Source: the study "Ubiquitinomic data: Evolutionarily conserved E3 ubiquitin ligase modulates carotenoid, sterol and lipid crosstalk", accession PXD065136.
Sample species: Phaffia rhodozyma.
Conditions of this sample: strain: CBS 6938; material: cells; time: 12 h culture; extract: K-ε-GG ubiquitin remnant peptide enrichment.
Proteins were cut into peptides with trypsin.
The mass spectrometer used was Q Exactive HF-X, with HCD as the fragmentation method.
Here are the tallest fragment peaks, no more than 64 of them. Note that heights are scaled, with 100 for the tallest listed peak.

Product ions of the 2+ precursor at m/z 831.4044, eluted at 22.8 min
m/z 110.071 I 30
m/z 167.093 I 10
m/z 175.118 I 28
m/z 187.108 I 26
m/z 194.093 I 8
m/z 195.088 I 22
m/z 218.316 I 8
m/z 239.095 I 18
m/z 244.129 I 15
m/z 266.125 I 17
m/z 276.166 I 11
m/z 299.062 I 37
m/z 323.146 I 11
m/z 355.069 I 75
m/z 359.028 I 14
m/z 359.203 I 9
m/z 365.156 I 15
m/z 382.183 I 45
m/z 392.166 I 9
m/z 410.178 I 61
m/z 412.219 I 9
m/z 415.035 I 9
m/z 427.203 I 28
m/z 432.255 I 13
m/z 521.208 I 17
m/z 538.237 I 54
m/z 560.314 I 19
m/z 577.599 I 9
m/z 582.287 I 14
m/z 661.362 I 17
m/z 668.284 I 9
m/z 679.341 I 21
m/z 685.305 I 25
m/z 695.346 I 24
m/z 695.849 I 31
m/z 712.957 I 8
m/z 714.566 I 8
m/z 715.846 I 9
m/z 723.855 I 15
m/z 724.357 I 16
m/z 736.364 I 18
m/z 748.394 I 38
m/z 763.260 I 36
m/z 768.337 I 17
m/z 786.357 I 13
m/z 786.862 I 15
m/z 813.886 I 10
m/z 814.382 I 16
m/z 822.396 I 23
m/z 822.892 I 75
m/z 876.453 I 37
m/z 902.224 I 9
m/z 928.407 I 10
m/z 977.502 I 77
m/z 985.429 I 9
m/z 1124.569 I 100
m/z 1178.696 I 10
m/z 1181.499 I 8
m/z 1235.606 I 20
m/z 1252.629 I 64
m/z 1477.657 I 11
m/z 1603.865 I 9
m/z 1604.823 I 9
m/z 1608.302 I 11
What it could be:
  TNGHQFTQSTGAGVTR - 99%
Monoisotopic mass: 1660.7917 Da; Bonds covered: 12 of 15; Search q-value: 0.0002; Organism: Phaffia rhodozyma; Observed mass: 1660.794 Da; Order not shown by the fragments: T1-N2, G11-A12, G13-V14
Annotated peaks:
175.118 y1
276.166 y2
432.255 y4
560.314 y6
661.362 y7
748.394 y8
876.453 y9
977.502 y10
1124.569 y11
1252.629 y12
695.346 y13(2+)
723.855 y14(2+)
410.178 b4
538.237 b5
685.305 b6
786.357 b7
1235.606 y12-17
392.166 b4-18
521.208 b5-17
668.284 b6-17
768.337 b7-18
382.183 a4
822.396 p-18(2+)
822.892 p-17(2+)
167.093 int. GH-28
195.088 int. GH
266.125 int. HQ
323.146 int. GHQ
110.071 immonium H
695.849 y13(2+)+i
724.357 y14(2+)+i